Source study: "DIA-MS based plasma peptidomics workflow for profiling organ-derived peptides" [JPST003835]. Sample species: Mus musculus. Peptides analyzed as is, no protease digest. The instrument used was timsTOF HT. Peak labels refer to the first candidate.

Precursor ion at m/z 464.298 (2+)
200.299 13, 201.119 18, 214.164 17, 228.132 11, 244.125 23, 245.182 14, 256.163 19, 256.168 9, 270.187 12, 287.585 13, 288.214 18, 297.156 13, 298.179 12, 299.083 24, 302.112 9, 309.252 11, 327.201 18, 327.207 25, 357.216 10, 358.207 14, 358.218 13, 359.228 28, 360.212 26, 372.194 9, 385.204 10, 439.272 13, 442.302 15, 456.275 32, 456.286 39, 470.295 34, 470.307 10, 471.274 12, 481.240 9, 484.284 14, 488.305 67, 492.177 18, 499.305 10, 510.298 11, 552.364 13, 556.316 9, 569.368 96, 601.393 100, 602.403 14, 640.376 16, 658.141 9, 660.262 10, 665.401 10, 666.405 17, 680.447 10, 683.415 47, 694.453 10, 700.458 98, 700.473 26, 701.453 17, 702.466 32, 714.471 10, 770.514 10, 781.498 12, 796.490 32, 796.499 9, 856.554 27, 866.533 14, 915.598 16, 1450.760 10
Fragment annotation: b3 228.132; y2 245.182; int GVV 256.163; b4 327.201; y3 360.212; y4-H2O 470.295; y4-NH3 471.274; y4 488.305; y5 601.393; b7-H2O 665.401; b7 683.415; y6 700.458; b8 796.490; y8 856.554
Matches:
1) AGVVLKDLL (prob. 90%)
2) NLVLKDLL (prob. 5%)
More than one sequence is compatible with the scan.
Chemical formula: C43H78N10O12; Share of listed intensity explained: 38%; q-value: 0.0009; Protein match: Thyroid hormone receptor interactor 11 (Trip11, B2RY51); Location: 1966-1974; Protein's organism: Mus musculus; Precursor neutral mass: 926.581 Da